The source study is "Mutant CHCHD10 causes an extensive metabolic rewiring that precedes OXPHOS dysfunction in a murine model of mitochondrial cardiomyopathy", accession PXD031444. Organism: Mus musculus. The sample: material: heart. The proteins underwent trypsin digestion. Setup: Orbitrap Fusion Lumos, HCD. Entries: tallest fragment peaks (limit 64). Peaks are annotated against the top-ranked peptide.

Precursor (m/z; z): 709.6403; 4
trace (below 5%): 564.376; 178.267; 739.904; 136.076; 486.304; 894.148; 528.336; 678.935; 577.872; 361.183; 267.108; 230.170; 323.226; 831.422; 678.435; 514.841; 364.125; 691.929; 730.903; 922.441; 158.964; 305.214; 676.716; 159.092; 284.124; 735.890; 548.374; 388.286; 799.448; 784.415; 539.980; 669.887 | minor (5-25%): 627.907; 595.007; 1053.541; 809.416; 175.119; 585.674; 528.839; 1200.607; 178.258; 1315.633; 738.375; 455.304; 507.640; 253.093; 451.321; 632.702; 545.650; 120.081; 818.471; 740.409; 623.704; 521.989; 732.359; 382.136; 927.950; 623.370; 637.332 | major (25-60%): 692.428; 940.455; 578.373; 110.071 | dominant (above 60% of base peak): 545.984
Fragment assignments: {"175.119": "y1 +R", "361.183": "y3 +AD", "637.332": "y5 +YL", "738.375": "y6 +T", "809.416": "y7 +A", "940.455": "y8 +M", "1053.541": "y9 +I", "1200.607": "y10 +F", "1315.633": "y11 +D", "455.304": "b3++ +[TMTpro]-K[TMTpro]TA", "528.839": "b4++ +F", "578.373": "b5++ +V", "627.907": "b6++ +V", "692.428": "b7++ +E", "507.640": "b8+++ +H", "818.471": "b9++ +D", "545.984": "b9+++", "595.007": "b10+++ +F", "632.702": "b11+++ +I", "922.441": "y8-H2O", "253.093": "internal-HD", "267.108": "internal-EH", "364.125": "internal-EHD-H2O", "382.136": "internal-EHD", "110.071": "H immonium", "120.081": "F immonium", "136.076": "Y immonium", "305.214": "cleaved tag"}
Candidate: [TMTpro]-K[TMTpro]TAFVVEHDFIMATYLADR - 0.99
Chemical formula: C118[13C]14H205N27[15N]4O35S | Calculated monoisotopic mass: 2834.5286 Da | Error: +1.2 ppm | Explained intensity: 75% | Bonds covered: 14 of 18 | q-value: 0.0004 | Protein: ATP-binding cassette sub-family E member 1 (Abce1, P61222) | Position in protein: 513-531 | Order taken from the database: K1-A3, Y15-L16, A17-D18